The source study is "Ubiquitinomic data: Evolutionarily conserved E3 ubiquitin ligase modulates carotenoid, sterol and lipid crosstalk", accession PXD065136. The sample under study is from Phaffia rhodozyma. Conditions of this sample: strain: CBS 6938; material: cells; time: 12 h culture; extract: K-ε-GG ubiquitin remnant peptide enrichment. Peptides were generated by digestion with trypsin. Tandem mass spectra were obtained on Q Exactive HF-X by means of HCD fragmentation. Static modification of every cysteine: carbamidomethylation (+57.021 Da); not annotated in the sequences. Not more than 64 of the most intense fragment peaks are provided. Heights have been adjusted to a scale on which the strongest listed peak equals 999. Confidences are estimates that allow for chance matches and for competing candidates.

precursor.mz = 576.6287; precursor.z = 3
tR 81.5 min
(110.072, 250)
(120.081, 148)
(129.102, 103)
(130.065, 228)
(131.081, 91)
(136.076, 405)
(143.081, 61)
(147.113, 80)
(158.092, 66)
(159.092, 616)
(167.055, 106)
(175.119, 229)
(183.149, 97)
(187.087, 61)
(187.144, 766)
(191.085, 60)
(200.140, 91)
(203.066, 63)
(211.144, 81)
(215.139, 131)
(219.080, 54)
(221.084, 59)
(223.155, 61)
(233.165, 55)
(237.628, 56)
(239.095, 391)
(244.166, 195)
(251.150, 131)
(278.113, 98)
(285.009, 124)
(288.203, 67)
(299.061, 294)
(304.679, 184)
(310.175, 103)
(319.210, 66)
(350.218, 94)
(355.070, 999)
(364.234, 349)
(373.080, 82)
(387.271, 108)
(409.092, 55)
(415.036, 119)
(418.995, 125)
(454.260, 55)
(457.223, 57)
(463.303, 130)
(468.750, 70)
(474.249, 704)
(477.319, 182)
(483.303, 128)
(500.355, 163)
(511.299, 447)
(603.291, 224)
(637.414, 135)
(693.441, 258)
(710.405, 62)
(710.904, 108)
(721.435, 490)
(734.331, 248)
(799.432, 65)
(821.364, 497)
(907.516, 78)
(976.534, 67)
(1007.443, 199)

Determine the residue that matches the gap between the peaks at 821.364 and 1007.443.
Observed 186.079, residue mass 186.079, matched to tryptophan (W).

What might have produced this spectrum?
1) TRPGVPLWSMEPAMR [0.99]

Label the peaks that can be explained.
158.092: y1-NH3, 159.092: imm. W, 175.119: y1, 237.628: y4++, 304.679: b6++, 454.260: b8++, 457.223: y4-NH3, 474.249: y4, 483.303: a5, 511.299: b5, 603.291: y5, 693.441: a7, 721.435: b7, 734.331: y6, 821.364: y7, 907.516: b8, 976.534: b9-H2O, 1007.443: y8

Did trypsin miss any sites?
Zero missed sites.

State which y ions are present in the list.
y1, y4, y5, y6, y7 and y8.

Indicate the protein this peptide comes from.
Tbc1 domain family protein (A0A0F7SVG8), residues 365 to 379.